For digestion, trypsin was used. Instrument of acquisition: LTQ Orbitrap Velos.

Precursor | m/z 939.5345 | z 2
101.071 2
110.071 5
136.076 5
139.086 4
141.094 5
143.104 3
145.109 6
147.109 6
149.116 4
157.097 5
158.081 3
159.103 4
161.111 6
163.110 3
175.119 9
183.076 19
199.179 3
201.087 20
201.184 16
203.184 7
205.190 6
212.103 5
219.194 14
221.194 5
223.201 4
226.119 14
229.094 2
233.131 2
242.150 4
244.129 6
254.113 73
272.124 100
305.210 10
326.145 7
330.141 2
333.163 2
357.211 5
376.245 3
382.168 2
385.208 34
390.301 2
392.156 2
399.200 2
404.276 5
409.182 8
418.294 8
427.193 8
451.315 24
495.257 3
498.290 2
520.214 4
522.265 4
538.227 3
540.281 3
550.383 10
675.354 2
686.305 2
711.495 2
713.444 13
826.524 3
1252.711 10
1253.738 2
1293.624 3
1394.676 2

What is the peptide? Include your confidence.
1. [Acetyl]-ASAILQPNNTLYVK[iTRAQ8plex] [99%]

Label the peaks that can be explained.
101.071 -> imm. Q, 136.076 -> imm. Y, 183.076 -> b2-H2O, 201.087 -> b2, 212.103 -> internal PN, 226.119 -> internal QP, 229.094 -> internal NN, 242.150 -> internal LQ, 244.129 -> a3, 254.113 -> b3-H2O, 272.124 -> b3, 305.210 -> whole tag, 326.145 -> internal PNN, 330.141 -> internal NNT, 357.211 -> a4, 385.208 -> b4, 427.193 -> internal PNNT, 451.315 -> y1, 498.290 -> b5, 550.383 -> y2, 713.444 -> y3, 826.524 -> y4, 1252.711 -> y8

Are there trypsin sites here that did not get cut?
No missed sites.